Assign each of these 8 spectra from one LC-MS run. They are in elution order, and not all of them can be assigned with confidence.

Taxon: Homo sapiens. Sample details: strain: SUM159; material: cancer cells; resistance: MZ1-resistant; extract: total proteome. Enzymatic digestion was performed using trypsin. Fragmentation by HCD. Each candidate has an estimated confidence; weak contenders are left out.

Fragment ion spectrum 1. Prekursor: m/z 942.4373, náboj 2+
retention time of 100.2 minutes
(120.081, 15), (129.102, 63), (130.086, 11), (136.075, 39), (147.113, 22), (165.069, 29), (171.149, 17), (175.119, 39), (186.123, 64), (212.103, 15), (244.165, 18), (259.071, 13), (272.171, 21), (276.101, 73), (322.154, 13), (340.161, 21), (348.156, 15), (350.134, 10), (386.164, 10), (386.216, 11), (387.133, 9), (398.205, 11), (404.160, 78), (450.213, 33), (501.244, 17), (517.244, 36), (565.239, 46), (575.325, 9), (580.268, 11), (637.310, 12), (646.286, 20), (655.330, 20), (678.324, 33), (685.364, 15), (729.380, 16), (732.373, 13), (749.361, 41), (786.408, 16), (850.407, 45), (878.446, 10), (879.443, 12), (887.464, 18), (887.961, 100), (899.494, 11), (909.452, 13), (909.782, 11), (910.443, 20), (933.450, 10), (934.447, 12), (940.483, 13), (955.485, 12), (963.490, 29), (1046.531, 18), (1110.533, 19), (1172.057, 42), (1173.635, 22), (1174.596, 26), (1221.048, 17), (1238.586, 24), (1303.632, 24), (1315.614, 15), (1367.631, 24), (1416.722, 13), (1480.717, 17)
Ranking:
  M[Oxidation]QQLEQM[Dioxidation]LTALDQMR | moderate, 65%
  M[Oxidation]QQLEQMLTALDQM[Dioxidation]R | very low, 25%
The fragments leave the site open.
Fragment assignments under the best match: 175.119 [y1+], 1110.533 [y9+], 1238.586 [y10+], 1367.631 [y11+], 1480.717 [y12+], 276.101 [b2+], 404.160 [b3+], 517.244 [b4+], 646.286 [b5+], 212.103 [b2-CH4SO+], 340.161 [b3-CH4SO+], 387.133 [b3-NH3+], 910.443 [precursor-CH4SO++]

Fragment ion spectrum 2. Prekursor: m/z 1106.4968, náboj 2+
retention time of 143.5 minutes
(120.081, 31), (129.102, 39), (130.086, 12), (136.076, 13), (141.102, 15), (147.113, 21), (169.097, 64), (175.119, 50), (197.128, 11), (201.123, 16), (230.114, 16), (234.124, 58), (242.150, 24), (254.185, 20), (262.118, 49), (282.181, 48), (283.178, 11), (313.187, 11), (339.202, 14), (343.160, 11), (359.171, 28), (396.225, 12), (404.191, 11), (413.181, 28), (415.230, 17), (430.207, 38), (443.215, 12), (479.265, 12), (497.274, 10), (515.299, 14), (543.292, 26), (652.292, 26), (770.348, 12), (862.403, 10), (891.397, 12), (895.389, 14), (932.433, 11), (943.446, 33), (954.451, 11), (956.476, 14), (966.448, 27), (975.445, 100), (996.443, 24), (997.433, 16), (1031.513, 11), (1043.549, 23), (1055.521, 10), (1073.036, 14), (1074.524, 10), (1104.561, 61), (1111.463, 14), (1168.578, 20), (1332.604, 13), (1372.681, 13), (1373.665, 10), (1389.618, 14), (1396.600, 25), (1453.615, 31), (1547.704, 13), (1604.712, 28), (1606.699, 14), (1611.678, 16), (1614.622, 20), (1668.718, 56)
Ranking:
  NFPAIGGTGPTSDTGWGC[Carbamidomethyl]M[Oxidation]LR via the M+1 peak | very high, 99%
Fragment assignments: 175.119 [y1+], 652.292 [y5+], 895.389 [y7+], 996.443 [y8+], 1111.463 [y9+], 1396.600 [y12+], 1453.615 [y13+], 1611.678 [y15+], 1668.718 [y16+], 891.397 [y17++], 975.445 [y19++], 262.118 [b2+], 359.171 [b3+], 430.207 [b4+], 543.292 [b5+], 932.433 [y8-CH4SO+], 1332.604 [y12-CH4SO+], 1389.618 [y13-CH4SO+], 1604.712 [y16-CH4SO+], 943.446 [y19-CH4SO++], 966.448 [y19-H2O++], 413.181 [b4-NH3+], 234.124 [a2+], 515.299 [a5+], 141.102 [internal-PA-CO], 169.097 [internal-PA], 242.150 [internal-AIG], 282.181 [internal-PAI], 339.202 [internal-PAIG], 343.160 [internal-GPTS], 396.225 [internal-PAIGG], 497.274 [internal-PAIGGT], 120.081 [F immonium]

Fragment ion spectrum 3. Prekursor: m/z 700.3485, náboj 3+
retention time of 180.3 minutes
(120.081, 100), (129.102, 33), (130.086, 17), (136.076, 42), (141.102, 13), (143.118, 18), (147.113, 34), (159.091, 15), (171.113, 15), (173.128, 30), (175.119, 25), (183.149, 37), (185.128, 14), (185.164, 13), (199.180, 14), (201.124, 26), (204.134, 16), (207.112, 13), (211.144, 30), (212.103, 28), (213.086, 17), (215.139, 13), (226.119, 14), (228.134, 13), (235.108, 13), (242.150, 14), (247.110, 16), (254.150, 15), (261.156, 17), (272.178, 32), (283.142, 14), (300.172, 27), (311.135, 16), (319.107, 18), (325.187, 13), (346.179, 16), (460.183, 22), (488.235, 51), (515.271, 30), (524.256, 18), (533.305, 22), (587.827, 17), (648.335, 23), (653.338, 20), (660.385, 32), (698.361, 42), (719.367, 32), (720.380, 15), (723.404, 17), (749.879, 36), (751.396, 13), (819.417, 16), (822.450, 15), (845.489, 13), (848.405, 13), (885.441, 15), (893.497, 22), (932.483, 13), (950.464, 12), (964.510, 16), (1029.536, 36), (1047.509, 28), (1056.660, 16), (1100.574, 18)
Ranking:
  GM[Oxidation]NLPAPPGVTPDDLDAFVR via the M+1 peak | low, 45%
Fragment assignments: 175.119 [y1+], 1047.509 [y9+], 524.256 [y9++], 749.879 [y14++], 319.107 [b3+], 120.081 [F immonium]

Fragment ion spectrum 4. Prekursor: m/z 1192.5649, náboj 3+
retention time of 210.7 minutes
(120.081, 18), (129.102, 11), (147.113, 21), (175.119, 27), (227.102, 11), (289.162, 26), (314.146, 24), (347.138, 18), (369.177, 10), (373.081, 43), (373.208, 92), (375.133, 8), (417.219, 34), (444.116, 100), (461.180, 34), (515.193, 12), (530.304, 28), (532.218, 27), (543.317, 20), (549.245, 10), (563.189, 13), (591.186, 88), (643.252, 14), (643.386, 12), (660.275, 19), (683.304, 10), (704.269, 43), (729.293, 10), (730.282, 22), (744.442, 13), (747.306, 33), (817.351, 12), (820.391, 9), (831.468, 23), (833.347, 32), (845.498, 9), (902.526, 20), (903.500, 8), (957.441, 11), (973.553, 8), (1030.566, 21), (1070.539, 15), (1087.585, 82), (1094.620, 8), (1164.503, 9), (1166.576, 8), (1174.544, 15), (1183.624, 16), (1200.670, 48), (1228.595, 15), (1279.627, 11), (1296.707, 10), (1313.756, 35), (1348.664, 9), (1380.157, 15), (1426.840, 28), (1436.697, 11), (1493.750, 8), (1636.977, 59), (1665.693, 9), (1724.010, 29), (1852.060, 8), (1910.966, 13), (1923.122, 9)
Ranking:
  C[Pyro-carbamidomethyl]GDGAFLLTTTPRPVIVEPM[Oxidation]EQFDDEDGLPEK | very low, 35%
Fragment assignments: 147.113 [y1+], 373.208 [y3+], 543.317 [y5+], 1164.503 [y10+], 1665.693 [y14+], 833.347 [y14++], 1228.595 [y21++], 1380.157 [y24++], 1436.697 [y25++], 373.081 [b4+], 444.116 [b5+], 591.186 [b6+], 704.269 [b7+], 817.351 [b8+], 1910.966 [b18+], 129.102 [y1-H2O+], 563.189 [a6+], 120.081 [F immonium]

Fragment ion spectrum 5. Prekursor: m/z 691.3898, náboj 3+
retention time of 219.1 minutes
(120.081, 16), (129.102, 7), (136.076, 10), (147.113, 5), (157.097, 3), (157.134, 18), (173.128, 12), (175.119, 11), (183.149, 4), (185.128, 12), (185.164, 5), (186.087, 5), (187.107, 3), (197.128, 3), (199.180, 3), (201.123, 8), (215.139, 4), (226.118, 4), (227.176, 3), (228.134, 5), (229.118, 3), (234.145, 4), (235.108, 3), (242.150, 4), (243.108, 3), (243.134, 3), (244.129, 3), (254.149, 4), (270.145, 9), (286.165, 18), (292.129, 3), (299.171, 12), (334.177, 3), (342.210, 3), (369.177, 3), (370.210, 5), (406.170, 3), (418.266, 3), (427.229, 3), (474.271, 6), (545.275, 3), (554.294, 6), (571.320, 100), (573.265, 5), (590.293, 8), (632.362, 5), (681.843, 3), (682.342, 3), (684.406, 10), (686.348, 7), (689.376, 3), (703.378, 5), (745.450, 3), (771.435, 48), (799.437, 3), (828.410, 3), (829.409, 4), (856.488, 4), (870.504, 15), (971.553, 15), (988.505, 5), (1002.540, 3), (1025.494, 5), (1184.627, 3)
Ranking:
  ALNAGYILN[Deamidated]GLTVSIPGLER | high, 95%
Fragment assignments: 175.119 [y1+], 474.271 [y4+], 571.320 [y5+], 286.165 [y5++], 684.406 [y6+], 771.435 [y7+], 870.504 [y8+], 971.553 [y9+], 185.128 [b2+], 299.171 [b3+], 370.210 [b4+], 427.229 [b5+], 590.293 [b6+], 703.378 [b7+], 988.505 [b10+], 554.294 [y5-NH3+], 573.265 [b6-NH3+], 686.348 [b7-NH3+], 799.437 [b8-NH3+], 1184.627 [b12-H2O+], 157.134 [a2+], 173.128 [internal-TV-CO], 186.087 [internal-NA], 187.107 [internal-VS], 197.128 [internal-LT-H2O], 199.180 [internal-IL-CO], 201.123 [internal-TV], 215.139 [internal-LT], 227.176 [internal-IL], 228.134 [internal-LN], 229.118 [internal-LN[Deamidated]], 243.108 [internal-NAG], 243.134 [internal-LE], 292.129 [internal-AGY], 334.177 [internal-GYI], 406.170 [internal-NAGY], 136.076 [Y immonium]

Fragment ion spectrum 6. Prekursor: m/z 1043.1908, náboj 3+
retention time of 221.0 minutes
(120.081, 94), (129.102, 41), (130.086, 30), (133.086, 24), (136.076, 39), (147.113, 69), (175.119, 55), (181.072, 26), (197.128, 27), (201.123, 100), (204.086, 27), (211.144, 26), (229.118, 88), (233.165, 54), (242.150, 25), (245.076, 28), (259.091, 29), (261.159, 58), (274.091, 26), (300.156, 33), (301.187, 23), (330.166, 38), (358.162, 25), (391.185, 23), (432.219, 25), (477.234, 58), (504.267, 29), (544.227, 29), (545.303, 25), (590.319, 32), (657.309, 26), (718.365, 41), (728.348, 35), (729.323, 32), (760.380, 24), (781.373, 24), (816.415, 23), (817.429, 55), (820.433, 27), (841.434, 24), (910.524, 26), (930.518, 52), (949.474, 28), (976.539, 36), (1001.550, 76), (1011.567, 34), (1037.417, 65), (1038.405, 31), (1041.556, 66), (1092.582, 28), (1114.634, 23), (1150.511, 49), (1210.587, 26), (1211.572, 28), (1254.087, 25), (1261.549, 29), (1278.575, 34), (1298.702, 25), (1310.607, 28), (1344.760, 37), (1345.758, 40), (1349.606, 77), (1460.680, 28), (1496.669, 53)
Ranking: not identified

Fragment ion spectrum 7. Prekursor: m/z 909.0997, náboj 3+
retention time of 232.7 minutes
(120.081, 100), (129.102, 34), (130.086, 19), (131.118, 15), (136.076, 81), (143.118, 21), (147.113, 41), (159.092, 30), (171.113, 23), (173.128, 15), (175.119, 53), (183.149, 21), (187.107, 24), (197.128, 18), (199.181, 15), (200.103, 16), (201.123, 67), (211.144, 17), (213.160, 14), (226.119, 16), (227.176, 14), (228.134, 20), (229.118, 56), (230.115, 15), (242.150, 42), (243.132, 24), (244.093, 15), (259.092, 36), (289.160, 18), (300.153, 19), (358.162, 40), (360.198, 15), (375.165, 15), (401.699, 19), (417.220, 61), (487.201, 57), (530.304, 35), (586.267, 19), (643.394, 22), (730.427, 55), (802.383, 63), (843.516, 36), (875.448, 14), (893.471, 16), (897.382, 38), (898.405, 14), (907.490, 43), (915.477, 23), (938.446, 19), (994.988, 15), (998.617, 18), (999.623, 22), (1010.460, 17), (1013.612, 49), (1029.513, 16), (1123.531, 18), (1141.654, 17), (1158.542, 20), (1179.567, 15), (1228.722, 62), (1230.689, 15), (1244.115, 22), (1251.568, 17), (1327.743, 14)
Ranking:
  SATDNLISDTSYLIAM[Oxidation]LGC[Carbamidomethyl]NDIYR via the M+3 peak | low, 50%
Fragment assignments: 175.119 [y1+], 897.382 [y7+], 1010.460 [y8+], 802.383 [b8+], 136.076 [Y immonium]

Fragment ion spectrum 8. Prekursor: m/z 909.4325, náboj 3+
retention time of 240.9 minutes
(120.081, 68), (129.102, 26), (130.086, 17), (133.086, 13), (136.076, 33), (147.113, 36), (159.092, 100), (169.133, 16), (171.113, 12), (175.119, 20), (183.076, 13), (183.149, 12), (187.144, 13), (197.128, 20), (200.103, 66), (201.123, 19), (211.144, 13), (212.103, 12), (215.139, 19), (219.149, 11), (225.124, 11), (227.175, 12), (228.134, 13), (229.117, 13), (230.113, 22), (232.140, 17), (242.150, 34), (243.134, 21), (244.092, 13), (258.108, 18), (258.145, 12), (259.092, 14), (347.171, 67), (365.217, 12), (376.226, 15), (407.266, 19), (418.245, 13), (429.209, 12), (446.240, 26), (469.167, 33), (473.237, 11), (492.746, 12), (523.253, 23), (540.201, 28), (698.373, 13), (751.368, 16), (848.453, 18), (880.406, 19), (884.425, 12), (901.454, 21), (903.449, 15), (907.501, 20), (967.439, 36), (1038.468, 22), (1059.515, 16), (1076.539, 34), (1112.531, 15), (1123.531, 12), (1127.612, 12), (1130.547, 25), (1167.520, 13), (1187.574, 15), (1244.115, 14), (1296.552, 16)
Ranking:
  QPNSLDFVTQWLEEASEDLM[Oxidation]TQK via the M+1 peak | very high, 99%
Fragment assignments: 147.113 [y1+], 376.226 [y3+], 523.253 [y4+], 751.368 [y6+], 880.406 [y7+], 967.439 [y8+], 1038.468 [y9+], 1167.520 [y10+], 1296.552 [y11+], 901.454 [b8+], 1130.547 [b10+], 129.102 [y1-H2O+], 130.086 [y1-NH3+], 258.145 [y2-NH3+], 884.425 [b8-NH3+], 1112.531 [b10-H2O+], 120.081 [F immonium], 159.092 [W immonium]